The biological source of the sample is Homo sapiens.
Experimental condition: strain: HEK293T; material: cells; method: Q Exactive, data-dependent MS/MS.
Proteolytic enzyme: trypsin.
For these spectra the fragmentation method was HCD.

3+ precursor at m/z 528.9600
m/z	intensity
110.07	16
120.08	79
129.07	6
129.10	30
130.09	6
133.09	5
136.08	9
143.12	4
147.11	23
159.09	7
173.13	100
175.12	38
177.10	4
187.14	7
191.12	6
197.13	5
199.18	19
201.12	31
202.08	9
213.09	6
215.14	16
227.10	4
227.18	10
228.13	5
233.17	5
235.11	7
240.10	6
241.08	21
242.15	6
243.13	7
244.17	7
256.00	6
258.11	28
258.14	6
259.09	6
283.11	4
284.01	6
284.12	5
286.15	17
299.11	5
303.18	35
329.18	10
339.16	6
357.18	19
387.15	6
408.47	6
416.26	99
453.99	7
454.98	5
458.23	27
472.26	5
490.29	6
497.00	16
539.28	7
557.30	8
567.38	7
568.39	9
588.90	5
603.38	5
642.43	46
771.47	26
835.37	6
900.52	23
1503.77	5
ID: SIQEVQEELLLQR
Confidence: high
Mods: none
Backbone bonds with an ion: 10 of 12
Protein: Centrosomal protein of 295 kDa (CEP295, Q9C0D2)
Protein positions: 1521-1533
Protein's organism: Homo sapiens
Precursor neutral mass: 1583.858 Da
What each peak is: 173.13 -> a2, 175.12 -> y1, 199.18 -> internal LL-CO, 201.12 -> b2, 215.14 -> internal EL-CO, 227.18 -> internal LL, 228.13 -> internal VQ, 240.10 -> internal QE-H2O, 241.08 -> internal EE-H2O, 242.15 -> internal IQ, 243.13 -> internal EL, 258.11 -> internal QE, 259.09 -> internal EE, 286.15 -> y2-NH3, 303.18 -> y2, 329.18 -> b3, 339.16 -> internal QEV-H2O, 357.18 -> internal QEV, 416.26 -> y3, 458.23 -> b4, 539.28 -> b5-H2O, 557.30 -> b5, 642.43 -> y5, 771.47 -> y6, 900.52 -> y7